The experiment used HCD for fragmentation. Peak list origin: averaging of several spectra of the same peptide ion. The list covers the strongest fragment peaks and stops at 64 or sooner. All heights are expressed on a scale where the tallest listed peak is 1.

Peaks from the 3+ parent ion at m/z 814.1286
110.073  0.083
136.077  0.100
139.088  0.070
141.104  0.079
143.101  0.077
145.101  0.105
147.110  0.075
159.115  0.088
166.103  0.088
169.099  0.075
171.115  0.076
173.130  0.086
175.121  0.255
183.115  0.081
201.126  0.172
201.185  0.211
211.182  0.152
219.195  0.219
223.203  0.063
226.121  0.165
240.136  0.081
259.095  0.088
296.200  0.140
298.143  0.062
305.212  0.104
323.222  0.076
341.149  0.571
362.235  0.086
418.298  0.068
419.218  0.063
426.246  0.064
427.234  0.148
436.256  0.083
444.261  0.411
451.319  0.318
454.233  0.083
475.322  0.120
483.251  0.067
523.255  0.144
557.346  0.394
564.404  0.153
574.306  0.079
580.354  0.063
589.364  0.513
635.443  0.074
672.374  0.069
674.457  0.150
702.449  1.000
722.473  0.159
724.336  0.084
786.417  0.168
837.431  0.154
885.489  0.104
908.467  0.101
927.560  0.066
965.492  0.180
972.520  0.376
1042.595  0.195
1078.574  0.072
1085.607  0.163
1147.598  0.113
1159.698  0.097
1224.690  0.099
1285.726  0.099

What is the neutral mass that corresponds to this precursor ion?
Take the m/z, subtract 1.00728, multiply what remains by 3, and you get 2439.364 Da.

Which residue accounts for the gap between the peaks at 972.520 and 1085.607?
Here the gap is 113.087, a match for leucine or isoleucine (L/I) with its residue mass of 113.084.

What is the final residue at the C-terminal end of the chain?
Arginine [R].

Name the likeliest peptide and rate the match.
[+304.2054]-GLNIPQDISLISVNDIPTAR (99%)

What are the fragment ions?
173.130 is internal-IS-CO, 175.121 is y1, 183.115 is internal-IS-H2O, 201.126 is internal-IS, 226.121 is internal-PQ, 305.212 is cleaved tag, 341.149 is internal-PQD, 362.235 is b1, 426.246 is y4-H2O, 427.234 is y4-NH3, 444.261 is y4, 454.233 is internal-IPQD, 475.322 is b2, 557.346 is y5, 589.364 is b3, 672.374 is y6, 674.457 is a4, 702.449 is b4, 786.417 is y7, 885.489 is y8, 927.560 is b6, 972.520 is y9, 1042.595 is b7, 1085.607 is y10, 1224.690 is b9-H2O, 1285.726 is y12